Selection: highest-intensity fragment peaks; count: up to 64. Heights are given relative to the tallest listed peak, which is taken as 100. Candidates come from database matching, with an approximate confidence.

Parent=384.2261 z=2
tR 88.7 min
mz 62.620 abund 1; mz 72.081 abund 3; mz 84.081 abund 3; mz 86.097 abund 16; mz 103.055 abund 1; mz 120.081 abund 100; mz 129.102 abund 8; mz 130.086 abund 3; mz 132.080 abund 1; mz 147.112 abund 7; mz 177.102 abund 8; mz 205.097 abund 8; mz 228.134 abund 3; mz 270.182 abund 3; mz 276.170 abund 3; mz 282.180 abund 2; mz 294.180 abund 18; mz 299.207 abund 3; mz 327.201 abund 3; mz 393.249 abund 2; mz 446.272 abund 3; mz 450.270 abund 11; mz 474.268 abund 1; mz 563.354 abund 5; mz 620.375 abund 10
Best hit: FGLGVFK
Probability correct: 0.50
Runners-up: FGIGVFK (0.50)
I/L variants: identical fragment masses.
Precursor neutral mass: 766.438 Da
What each peak is (top candidate): 120.08 (F immonium); 294.18 (y2); 86.10 (L/I immonium); 450.27 (y4); 620.38 (y6); 205.10 (b2); 129.10 (y1-H2O); 177.10 (a2); 147.11 (y1); 563.35 (y5); 276.17 (y2-H2O); 228.13 (internal GLG); 130.09 (y1-NH3); 327.20 (internal GLGV); 72.08 (V immonium); 84.08 (K-NH3 immonium); 270.18 (internal LGV); 446.27 (a5); 282.18 (y5^2+); 393.25 (y3); 474.27 (b5)

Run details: The specimen is from Bacillus atrophaeus ATCC 9372. Enzyme used for proteolysis: trypsin. What were the spectra measured on? Q Exactive HF.